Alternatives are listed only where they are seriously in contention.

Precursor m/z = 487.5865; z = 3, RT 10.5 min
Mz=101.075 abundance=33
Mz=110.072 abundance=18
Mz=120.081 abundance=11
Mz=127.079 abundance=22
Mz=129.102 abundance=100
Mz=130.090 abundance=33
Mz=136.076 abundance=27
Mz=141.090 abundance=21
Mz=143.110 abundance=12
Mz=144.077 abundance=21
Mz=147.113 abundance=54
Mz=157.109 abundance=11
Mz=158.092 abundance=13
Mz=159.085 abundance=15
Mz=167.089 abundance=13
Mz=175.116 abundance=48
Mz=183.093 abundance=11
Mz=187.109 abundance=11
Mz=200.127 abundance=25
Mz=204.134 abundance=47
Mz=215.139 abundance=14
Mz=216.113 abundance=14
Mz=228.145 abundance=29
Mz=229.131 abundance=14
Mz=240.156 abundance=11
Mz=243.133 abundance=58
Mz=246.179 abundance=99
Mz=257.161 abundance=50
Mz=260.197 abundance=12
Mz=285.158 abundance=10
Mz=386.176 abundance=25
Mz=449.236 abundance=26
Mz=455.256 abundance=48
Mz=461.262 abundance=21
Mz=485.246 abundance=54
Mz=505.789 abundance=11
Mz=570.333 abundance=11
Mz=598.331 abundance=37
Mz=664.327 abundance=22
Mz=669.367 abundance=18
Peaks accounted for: 147.113 = y1+, 204.134 = y2+, 449.236 = y5+, 664.327 = y7+, 386.176 = b3+, 485.246 = b4+, 598.331 = b5+, 669.367 = b6+, 129.102 = y1-H2O+, 187.109 = y2-NH3+, 216.113 = y5-H2O++, 570.333 = a5+
Interpretation: [Carbamidomethyl]-GRDVIAQSQSGTGK (prob. 65%) or GRD[Carbamidomethyl]VIAQSQSGTGK (prob. 5%)
These differ only in where the modification sits.
Observed mass: 1459.738 Da

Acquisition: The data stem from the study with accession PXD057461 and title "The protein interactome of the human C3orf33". The sample analysed here came from Homo sapiens. Protease: trypsin. The peptides were measured on Q Exactive.